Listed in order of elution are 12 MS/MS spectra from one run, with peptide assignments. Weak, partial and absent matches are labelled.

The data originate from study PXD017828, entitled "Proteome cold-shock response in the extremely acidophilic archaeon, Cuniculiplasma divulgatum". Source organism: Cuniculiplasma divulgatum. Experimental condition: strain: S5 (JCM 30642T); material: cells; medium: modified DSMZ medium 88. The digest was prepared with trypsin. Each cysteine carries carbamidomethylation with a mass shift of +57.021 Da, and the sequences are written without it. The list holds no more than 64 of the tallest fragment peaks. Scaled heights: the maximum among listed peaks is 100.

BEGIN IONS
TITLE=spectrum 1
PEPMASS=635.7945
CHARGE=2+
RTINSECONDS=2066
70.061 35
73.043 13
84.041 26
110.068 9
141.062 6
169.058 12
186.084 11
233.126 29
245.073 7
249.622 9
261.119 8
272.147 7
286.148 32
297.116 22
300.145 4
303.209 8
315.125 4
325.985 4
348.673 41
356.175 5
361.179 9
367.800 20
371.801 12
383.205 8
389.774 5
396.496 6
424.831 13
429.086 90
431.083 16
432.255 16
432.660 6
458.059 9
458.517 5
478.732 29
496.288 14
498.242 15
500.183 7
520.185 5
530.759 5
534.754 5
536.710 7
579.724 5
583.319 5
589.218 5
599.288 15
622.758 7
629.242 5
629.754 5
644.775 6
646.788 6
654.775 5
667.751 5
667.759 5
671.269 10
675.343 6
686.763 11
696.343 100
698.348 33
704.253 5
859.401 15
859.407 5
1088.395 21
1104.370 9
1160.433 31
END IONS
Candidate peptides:
1. EGQPYPTHGER - secure
Peak assignments:
| m/z | ion |
|---|---|
| 696.343 | y(6) |
| 348.673 | y(6)++ |
| 286.148 | y(2)-H2O |
| 478.732 | y(8)++ |
| 297.116 | b(3)-H2O |
| 498.242 | y(4) |
| 599.288 | y(5) |
| 169.058 | b(2)-H2O |
| 361.179 | y(3) |
| 859.407 | y(7) |
| 315.125 | b(3) |
| 300.145 | y(5)++ |

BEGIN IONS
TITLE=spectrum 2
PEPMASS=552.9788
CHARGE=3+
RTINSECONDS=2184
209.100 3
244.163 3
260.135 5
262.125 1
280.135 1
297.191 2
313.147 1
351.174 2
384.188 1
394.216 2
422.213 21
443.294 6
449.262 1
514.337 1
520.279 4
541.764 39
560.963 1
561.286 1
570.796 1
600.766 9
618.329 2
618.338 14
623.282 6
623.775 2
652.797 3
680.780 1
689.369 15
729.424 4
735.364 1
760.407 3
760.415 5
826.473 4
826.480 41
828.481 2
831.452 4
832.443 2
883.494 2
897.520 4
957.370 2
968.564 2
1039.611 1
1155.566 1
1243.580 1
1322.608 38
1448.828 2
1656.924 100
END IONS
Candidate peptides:
1. HAAAAPVAAAPSQAPAKK - secure
Peak assignments:
| m/z | ion |
|---|---|
| 1656.924 | p |
| 826.480 | y(8) |
| 422.213 | b(5) |
| 689.369 | b(8) |
| 618.338 | b(7) |
| 443.294 | y(4) |
| 260.135 | b(6)++ |
| 897.520 | y(9) |
| 729.424 | y(7) |
| 831.452 | b(10) |
| 760.407 | b(9) |
| 209.100 | b(2) |
| 351.174 | b(4) |
| 297.191 | int PAK |
| 968.564 | y(10) |
| 394.216 | a(5) |
| 1448.828 | y(16) |
| 384.188 | int APSQ |
| 514.337 | y(5) |
| 280.135 | b(3) |
| 449.262 | y(9)++ |
| 262.125 | b(3)-H2O |
| 313.147 | int PSQ |

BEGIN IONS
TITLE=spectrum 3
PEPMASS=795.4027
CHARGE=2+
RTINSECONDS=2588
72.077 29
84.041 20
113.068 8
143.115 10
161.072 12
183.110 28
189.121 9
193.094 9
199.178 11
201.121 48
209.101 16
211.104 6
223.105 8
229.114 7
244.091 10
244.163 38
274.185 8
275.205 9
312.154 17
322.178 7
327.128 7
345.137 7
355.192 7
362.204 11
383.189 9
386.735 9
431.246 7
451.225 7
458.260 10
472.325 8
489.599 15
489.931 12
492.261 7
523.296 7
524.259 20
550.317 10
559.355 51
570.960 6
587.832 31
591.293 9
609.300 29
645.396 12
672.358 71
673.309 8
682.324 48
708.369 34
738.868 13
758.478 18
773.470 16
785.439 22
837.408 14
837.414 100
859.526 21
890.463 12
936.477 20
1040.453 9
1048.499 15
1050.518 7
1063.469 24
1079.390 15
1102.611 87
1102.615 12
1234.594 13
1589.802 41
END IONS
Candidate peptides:
1. LLESEQSEIEKER - probable
Peak assignments:
| m/z | ion |
|---|---|
| 682.324 | y(11)++ |
| 1589.802 | p |
| 1234.594 | y(10) |
| 738.868 | y(12)++ |
| 890.463 | y(7) |
| 199.178 | a(2) |
| 673.309 | y(11)-H2O++ |

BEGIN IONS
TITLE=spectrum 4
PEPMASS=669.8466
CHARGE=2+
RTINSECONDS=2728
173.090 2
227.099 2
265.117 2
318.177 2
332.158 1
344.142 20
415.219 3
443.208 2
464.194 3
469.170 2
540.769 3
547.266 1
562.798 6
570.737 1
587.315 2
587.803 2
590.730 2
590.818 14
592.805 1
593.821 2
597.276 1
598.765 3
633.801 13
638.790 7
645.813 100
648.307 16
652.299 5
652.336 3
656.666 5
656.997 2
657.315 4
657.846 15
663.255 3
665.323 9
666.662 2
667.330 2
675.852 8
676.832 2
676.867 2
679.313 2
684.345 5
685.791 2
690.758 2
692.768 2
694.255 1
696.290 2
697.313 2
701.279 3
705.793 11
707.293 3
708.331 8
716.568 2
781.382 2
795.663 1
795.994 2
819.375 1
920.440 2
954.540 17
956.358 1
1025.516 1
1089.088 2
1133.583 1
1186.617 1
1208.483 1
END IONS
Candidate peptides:
1. GTPEPGANEVVLR - uncertain
Peak assignments:
| m/z | ion |
|---|---|
| 954.540 | y(9) |
| 590.818 | y(11)++ |
| 707.293 | b(8)-NH3 |

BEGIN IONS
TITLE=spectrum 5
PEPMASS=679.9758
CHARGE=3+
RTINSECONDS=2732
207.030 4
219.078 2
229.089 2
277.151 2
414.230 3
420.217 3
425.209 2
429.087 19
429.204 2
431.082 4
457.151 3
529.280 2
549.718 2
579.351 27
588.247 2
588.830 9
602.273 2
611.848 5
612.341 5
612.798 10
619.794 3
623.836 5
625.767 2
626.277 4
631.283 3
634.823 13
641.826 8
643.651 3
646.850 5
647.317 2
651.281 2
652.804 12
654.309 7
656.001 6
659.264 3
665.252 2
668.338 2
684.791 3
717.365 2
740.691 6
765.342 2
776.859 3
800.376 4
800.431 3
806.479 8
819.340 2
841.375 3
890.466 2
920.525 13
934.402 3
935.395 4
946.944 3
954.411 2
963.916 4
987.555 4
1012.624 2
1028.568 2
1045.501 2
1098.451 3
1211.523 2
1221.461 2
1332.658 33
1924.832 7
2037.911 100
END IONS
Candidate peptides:
1. LGGEENGGIIYGDHQYCR - probable
Peak assignments:
| m/z | ion |
|---|---|
| 2037.911 | p |
| 1924.832 | y(17) |
| 626.277 | y(4) |
| 935.395 | y(7) |
| 934.402 | y(16)++ |
| 1098.451 | y(8) |
| 776.859 | y(13)++ |
| 841.375 | y(14)++ |
| 954.411 | y(17)-NH3++ |
| 1211.523 | y(9) |
| 549.718 | y(8)++ |

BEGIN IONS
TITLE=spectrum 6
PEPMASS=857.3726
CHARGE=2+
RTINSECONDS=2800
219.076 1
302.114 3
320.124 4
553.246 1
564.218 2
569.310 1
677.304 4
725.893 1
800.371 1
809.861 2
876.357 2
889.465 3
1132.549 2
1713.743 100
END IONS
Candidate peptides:
1. YDDSTNEVIINCDR - probable
Peak assignments:
| m/z | ion |
|---|---|
| 1713.743 | p |
| 677.304 | y(5) |
| 889.465 | y(7) |
| 564.218 | y(4) |
| 1132.549 | y(9) |

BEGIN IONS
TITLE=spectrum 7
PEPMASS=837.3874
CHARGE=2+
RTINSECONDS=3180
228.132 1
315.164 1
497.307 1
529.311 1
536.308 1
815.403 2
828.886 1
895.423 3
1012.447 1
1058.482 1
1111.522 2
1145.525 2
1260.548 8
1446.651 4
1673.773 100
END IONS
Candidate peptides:
1. INSVDSYYEADLER - probable
Peak assignments:
| m/z | ion |
|---|---|
| 1673.773 | p |
| 1260.548 | y(10) |
| 1446.651 | y(12) |
| 895.423 | y(7) |
| 1145.525 | y(9) |
| 828.886 | p-NH3++ |
| 315.164 | b(3) |
| 1058.482 | y(8) |
| 228.132 | b(2) |

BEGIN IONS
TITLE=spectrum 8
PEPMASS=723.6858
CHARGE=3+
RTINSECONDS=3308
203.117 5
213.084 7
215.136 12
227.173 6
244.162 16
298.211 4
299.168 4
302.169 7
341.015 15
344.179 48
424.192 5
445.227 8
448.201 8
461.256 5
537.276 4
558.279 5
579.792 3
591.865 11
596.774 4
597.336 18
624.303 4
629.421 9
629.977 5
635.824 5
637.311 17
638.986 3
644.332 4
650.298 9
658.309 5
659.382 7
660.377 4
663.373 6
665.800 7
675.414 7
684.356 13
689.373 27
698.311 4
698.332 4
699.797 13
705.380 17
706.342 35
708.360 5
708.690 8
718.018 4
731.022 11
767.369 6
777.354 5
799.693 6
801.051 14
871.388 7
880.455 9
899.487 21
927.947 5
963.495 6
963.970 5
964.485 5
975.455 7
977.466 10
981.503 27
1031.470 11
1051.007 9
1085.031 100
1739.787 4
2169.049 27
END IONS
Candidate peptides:
1. EIPLYNQDLDENQPEPVR - uncertain
Peak assignments:
| m/z | ion |
|---|---|
| 1085.031 | p++ |
| 2169.049 | p |
| 597.336 | y(5) |
| 215.136 | a(2) |
| 963.970 | y(16)++ |
| 777.354 | y(13)++ |
| 708.360 | y(6)-NH3 |
| 718.018 | p-NH3+++ |
| 299.168 | y(5)++ |

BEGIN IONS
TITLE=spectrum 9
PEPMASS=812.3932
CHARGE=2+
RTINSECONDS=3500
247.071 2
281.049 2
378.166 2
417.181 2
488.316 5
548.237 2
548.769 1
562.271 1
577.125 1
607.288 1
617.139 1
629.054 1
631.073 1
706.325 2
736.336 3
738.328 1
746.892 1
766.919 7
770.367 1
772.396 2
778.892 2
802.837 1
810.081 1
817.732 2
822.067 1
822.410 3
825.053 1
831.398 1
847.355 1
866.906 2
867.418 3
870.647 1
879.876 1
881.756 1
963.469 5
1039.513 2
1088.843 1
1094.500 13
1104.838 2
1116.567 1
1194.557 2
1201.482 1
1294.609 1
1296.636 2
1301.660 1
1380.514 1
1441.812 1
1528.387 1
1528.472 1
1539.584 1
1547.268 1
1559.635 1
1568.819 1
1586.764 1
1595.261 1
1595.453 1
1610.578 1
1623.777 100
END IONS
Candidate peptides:
1. ISETVMNIETEMAR - probable
Peak assignments:
| m/z | ion |
|---|---|
| 1623.777 | p |
| 1094.500 | y(9) |
| 963.469 | y(8) |
| 736.336 | y(6) |
| 831.398 | y(7)-H2O |
| 1294.609 | y(11) |
| 607.288 | y(5) |

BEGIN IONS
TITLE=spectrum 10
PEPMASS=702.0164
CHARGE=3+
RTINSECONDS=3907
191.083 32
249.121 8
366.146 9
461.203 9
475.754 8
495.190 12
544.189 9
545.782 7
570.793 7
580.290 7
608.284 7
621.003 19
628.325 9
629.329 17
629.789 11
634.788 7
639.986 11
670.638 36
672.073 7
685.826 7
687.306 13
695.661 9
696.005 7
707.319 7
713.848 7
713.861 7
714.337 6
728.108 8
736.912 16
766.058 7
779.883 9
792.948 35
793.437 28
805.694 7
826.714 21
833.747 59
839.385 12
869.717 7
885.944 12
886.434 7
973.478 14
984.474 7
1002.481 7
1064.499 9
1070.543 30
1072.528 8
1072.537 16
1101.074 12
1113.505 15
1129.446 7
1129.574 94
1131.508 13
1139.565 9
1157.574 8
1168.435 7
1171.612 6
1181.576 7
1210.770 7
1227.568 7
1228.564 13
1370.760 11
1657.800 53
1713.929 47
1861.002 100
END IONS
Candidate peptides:
1. VSFLGGGTDISPFLEQHGSR - probable
Peak assignments:
| m/z | ion |
|---|---|
| 1657.800 | y(16) |
| 1070.543 | y(9) |
| 885.944 | y(17)++ |
| 639.986 | y(18)+++ |
| 1139.565 | y(10)-H2O |
| 1157.574 | y(10) |

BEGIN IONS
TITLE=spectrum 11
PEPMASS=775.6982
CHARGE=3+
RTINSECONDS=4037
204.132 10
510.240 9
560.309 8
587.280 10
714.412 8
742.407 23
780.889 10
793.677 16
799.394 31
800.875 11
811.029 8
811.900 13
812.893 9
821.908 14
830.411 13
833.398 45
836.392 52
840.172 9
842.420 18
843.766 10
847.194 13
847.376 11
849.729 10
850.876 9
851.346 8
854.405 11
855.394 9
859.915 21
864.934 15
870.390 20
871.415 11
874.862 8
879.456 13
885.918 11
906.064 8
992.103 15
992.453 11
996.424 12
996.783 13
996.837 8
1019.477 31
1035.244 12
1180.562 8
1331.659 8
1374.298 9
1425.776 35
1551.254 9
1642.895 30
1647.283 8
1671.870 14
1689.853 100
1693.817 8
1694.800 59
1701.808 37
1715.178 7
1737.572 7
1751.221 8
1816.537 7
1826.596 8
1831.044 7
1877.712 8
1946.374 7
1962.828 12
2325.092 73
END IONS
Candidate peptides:
1. ICNETGFGLGASVWGSVDQAEK - uncertain
Peak assignments:
| m/z | ion |
|---|---|
| 833.398 | y(8) |
| 1019.477 | y(9) |
| 854.405 | y(17)++ |
| 992.453 | b(9) |
| 510.240 | y(9)++ |

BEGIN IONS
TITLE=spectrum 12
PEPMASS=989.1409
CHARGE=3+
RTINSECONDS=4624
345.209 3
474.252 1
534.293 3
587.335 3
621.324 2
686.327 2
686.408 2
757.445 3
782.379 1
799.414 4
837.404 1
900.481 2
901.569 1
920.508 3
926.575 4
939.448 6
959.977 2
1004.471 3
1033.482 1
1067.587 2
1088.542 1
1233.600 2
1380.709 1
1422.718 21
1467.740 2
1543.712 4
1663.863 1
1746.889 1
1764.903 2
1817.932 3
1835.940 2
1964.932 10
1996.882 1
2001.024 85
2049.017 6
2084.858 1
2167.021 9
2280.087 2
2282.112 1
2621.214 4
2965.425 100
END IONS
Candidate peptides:
1. ANNSLWITTSPGDDAPEEFYAVIETPK - secure
Peak assignments:
| m/z | ion |
|---|---|
| 2965.425 | p |
| 1422.718 | y(12) |
| 1964.932 | y(18) |
| 2167.021 | y(20) |
| 939.448 | y(17)++ |
| 2621.214 | b(24) |
| 799.414 | b(7) |
| 1543.712 | b(15) |
| 345.209 | y(3) |
| 587.335 | y(5) |
| 534.293 | y(9)++ |
| 920.508 | y(8) |
| 757.445 | y(7) |
| 686.327 | b(6) |
| 2280.087 | y(21) |
| 1067.587 | y(9) |
| 1233.600 | y(22)++ |
| 686.408 | y(6) |
| 782.379 | b(7)-NH3 |
| 1033.482 | y(19)++ |
| 1088.542 | b(10) |
| 474.252 | y(4) |